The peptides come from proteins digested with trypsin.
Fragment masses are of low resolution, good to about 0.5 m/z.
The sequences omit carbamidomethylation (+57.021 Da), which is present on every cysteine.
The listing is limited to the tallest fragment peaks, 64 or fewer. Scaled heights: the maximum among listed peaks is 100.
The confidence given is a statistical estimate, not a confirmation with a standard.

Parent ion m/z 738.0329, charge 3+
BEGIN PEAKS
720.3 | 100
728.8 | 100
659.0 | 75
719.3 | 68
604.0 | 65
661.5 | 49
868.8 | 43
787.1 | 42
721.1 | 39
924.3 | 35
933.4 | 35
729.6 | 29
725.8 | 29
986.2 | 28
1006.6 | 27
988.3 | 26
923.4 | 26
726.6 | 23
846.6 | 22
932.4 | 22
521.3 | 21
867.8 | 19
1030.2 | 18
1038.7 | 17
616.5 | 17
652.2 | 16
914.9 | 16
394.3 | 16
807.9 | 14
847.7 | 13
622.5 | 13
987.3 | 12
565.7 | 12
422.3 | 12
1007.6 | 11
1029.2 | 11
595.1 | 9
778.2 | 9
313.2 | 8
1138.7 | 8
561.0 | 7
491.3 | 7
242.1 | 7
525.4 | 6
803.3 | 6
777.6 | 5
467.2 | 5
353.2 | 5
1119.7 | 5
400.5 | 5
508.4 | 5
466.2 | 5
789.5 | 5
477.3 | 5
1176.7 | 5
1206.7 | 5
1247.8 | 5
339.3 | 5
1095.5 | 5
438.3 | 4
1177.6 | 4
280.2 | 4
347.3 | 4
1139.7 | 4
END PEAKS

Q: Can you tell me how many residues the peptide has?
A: Its length is 19 residues.

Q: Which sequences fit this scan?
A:
1) GYQQYK[Label:13C(6)15N(2)]DDSQIR[Label:13C(6)15N(4)]NPTSASK[Label:13C(6)15N(2)] (very high, 99%)

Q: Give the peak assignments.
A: y_2 = 242.1; y_3 = 313.2; b_4 = 477.3; y_11^2 = 604.0; b_11-H2O^2 or y_17-H2O^3 = 659.0; y_12^2 = 661.5; y_13^2 or y_18^3 = 719.3; y_14^2 = 787.1; b_13^2 = 807.9; y_15^2 = 868.8; y_16^2 = 932.4; b_17^2 = 986.2; b_8 = 1006.6; b_8 M+1 = 1007.6; y_10 = 1119.7; y_11 = 1206.7

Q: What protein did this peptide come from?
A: Acyl-CoA dehydrogenase-related protein (NWMN_2186, A0A0H3KA00), residues 232 to 250.

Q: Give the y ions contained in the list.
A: y2, y3, y10, y11, y12, y14, y15 and y16.

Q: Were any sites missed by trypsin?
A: Zero missed sites.

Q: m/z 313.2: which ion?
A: The ion y_3 gives the peak at m/z 313.2; it corresponds to the last 3 residues (ASK), charge 1+.